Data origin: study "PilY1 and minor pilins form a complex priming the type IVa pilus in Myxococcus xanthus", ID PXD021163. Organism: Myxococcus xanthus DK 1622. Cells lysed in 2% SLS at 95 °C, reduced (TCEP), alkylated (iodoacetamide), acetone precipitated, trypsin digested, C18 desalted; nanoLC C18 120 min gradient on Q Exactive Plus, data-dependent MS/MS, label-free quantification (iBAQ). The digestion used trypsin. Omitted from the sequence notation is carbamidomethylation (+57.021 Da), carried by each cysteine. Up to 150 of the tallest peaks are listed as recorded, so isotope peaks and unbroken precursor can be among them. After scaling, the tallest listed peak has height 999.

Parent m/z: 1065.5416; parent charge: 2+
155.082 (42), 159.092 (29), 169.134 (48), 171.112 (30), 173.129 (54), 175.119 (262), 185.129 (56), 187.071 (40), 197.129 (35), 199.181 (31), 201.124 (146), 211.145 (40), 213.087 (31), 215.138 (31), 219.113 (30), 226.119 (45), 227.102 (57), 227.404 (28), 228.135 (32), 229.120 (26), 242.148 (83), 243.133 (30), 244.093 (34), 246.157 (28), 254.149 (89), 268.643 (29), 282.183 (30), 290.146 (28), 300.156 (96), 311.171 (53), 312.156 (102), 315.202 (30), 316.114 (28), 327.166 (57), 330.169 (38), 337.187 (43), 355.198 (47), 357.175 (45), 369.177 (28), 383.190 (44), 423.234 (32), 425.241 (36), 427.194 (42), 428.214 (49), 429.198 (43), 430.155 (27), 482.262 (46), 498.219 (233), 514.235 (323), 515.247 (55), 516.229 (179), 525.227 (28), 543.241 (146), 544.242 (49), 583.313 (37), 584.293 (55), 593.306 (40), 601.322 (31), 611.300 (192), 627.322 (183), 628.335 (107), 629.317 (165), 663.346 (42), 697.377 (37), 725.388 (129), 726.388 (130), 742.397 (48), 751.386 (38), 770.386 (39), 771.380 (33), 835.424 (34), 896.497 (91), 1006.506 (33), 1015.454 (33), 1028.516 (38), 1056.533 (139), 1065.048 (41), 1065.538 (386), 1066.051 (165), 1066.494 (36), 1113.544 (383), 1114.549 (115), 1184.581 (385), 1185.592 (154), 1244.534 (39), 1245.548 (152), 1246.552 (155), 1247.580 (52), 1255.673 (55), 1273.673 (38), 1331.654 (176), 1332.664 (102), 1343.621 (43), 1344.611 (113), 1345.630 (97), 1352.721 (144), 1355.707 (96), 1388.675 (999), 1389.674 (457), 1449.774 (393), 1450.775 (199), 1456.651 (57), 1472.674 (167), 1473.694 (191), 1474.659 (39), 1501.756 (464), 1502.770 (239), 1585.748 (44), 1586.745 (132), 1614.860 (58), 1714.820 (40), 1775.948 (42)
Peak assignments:
y1+: 175.119
y2+: 290.146
y4+: 514.235
y5+: 627.322
y6+: 726.388
y8+: 896.497
y9+: 1056.533
y10+: 1113.544
y11+: 1184.581
y12+: 1331.654
y13+: 1388.675
y14+: 1501.756
y14++: 751.386
y15+: 1614.860
b2+: 201.124
b3+: 330.169
b5+: 516.229
b6+: 629.317
b7+: 742.397
y11-NH3++: 584.293
b3-H2O+: 312.156
b5-H2O+: 498.219
b6-H2O+: 611.300
a2+: 173.129
a6+: 601.322
parent++: 1065.538
internal LG: 171.112
internal AL: 185.129
internal DA: 187.071
internal LE-CO: 215.138
internal FA: 219.113
internal LE: 243.133
internal DAL: 300.156
internal EDA: 316.114
internal LEDA: 429.198
y10+ isotope: 1114.549
y11+ isotope: 1185.592
y12+ isotope: 1332.664
y13+ isotope: 1389.674
y14+ isotope: 1502.770
Call: SLEDALLGFAGCAVVISHDR [very high]
Molecular formula: C92H148N26O30S; Precursor mass error: +5.2 ppm; Bond coverage: 15 of 19; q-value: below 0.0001; Protein: Energy-dependent translational throttle protein EttA (mac1, Q1DEU5); Measured neutral mass: 2129.069 Da